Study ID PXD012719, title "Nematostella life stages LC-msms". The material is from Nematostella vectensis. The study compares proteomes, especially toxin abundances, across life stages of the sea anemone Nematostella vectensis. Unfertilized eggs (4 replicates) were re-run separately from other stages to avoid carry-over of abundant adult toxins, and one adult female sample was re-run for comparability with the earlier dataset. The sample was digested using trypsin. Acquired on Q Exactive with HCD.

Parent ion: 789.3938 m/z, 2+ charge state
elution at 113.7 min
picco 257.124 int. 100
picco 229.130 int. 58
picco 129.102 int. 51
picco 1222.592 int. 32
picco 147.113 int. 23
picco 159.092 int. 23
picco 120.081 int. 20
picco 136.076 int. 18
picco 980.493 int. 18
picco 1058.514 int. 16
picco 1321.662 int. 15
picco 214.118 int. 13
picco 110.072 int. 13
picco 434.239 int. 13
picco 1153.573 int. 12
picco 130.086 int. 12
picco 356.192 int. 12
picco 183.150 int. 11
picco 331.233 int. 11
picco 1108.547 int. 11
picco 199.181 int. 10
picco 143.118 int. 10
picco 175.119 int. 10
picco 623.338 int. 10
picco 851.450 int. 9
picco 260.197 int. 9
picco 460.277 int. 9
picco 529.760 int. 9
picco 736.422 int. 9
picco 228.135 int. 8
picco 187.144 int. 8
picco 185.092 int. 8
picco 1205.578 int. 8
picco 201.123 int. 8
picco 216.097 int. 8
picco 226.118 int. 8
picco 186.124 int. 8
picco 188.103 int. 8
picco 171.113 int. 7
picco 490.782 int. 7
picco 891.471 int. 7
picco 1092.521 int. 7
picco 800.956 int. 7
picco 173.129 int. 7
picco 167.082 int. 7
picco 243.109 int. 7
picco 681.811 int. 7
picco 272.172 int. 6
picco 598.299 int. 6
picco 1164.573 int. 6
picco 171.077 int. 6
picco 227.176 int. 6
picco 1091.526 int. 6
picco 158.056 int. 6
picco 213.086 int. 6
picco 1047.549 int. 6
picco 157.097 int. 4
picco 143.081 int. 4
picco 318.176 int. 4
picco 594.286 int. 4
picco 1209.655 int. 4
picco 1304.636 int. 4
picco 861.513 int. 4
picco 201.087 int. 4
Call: [Carbamyl]-GGVVNQEDLYEALK - very likely, 85%
Mods: carbamylation on the N-terminus; Backbone bonds with an ion: 12 of 13; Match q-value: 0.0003; Protein match: Glyoxylate reductase/hydroxypyruvate reductase (NEMVEDRAFT_v1g185114, A7S382); Measured neutral mass: 1576.773 Da
Identified fragments:
257.12: b3
229.13: a3
129.10: y1-H2O
1222.59: y10
147.11: y1
136.08: imm. Y
980.49: y8
1321.66: y11
214.12: internal VN
130.09: y1-NH3
356.19: b4
331.23: y3
1108.55: y9
623.34: y5
851.45: y7
260.20: y2
460.28: y4
736.42: y6
1205.58: y10-NH3
186.12: internal VN-CO
1092.52: y9-NH3 iso1
243.11: internal NQ
598.30: b6
1091.53: y9-NH3
158.06: b2
157.10: internal GV
1304.64: y11-NH3
201.09: internal EA